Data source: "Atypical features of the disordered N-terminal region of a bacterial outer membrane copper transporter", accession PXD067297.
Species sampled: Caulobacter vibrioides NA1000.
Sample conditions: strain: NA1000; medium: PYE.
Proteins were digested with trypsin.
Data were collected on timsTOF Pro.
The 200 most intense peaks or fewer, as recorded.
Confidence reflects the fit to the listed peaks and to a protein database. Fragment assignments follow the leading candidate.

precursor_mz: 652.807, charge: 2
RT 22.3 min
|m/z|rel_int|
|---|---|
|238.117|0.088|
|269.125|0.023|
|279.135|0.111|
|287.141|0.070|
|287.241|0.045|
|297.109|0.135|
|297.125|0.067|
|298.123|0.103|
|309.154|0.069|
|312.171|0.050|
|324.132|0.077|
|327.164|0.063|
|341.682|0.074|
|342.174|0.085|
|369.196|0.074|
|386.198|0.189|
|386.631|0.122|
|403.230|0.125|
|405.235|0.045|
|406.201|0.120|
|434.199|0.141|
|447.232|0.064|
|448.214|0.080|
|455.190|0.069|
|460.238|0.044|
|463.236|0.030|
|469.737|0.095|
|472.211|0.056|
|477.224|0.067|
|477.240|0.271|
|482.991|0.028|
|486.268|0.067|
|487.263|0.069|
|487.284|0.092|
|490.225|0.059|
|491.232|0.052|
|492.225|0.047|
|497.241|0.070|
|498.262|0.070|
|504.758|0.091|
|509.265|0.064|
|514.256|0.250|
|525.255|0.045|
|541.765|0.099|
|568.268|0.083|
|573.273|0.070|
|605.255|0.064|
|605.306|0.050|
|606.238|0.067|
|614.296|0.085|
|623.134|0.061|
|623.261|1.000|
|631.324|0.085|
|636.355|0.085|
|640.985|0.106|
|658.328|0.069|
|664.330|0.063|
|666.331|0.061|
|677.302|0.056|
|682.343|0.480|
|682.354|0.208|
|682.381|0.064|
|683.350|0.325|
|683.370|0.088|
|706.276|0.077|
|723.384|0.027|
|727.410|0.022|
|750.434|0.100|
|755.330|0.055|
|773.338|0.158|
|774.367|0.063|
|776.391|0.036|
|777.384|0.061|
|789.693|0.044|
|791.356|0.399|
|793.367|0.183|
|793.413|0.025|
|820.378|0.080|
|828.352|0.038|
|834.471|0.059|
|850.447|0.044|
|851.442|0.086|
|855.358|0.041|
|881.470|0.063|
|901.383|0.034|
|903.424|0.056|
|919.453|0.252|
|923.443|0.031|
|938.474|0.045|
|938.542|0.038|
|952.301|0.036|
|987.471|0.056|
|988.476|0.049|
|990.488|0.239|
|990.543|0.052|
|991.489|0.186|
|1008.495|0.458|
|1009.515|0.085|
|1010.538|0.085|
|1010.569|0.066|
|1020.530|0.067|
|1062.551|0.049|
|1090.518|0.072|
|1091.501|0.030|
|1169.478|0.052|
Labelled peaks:
| m/z | ion |
|---|---|
| 269.13 | b_3-H2O |
| 297.11 | y_2 |
| 327.16 | int APAS |
| 342.17 | int NVQ |
| 386.20 | b_4 |
| 486.27 | a_5 |
| 490.23 | int PASAY |
| 497.24 | b_5-NH3 |
| 514.26 | b_5 |
| 605.26 | y_6-H2O |
| 623.26 | y_6 |
| 664.33 | b_7-H2O |
| 682.35 | b_7 |
| 773.34 | y_8-H2O |
| 791.36 | y_8 |
| 850.45 | b_9 |
| 901.38 | y_9-H2O |
| 919.45 | b_10-H2O |
| 990.49 | b_11-H2O |
| 991.49 | b_11-H2O 13C |
| 1008.50 | b_11 |
Top hit: TANVQPAPASAYD (confidence 75%)
Neutral mass: 1303.599 Da